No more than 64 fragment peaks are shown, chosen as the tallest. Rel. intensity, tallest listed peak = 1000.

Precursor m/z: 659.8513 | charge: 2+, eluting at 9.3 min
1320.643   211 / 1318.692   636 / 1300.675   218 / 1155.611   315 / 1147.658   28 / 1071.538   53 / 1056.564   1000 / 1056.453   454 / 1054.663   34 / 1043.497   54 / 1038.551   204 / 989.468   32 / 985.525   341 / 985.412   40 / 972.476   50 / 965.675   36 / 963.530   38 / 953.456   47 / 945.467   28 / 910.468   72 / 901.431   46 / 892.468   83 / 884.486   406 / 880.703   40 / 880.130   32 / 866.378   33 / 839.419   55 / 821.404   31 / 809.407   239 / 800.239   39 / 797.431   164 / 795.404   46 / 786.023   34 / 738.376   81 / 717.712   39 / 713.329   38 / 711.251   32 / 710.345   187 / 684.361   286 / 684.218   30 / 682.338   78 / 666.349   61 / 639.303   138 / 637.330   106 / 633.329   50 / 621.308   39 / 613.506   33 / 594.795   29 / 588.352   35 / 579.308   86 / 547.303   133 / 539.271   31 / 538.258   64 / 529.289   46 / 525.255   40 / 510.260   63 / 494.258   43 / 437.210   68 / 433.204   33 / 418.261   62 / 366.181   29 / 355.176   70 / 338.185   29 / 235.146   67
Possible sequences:
  YVATSIHEAVTK (confident)
Mods: none; Theoretical neutral mass: 1317.6929 Da; Mass error: -3.7 ppm; Intensity explained: 54%; Backbone bonds with an ion: 10 of 11; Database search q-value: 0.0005; Neutral mass: 1317.688 Da; Stretches of unproven order: T11-K12
Fragment matches: 235.146 [a(2)], 418.261 [y(4)], 437.210 [int HEAV], 529.289 [y(5)-18], 547.303 [y(5)], 666.349 [y(6)-18], 684.361 [y(6)], 797.431 [y(7)], 884.486 [y(8)], 901.431 [b(8)], 972.476 [b(9)], 985.525 [y(9)], 1038.551 [y(10)-18], 1056.564 [y(10)], 1071.538 [b(10)], 1155.611 [y(11)], 1318.692 [precursor]

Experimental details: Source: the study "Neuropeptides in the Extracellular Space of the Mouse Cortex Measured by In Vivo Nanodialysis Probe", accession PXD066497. Organism of origin: Mus musculus. No protease was used to prepare these peptides. The data come from timsTOF Pro.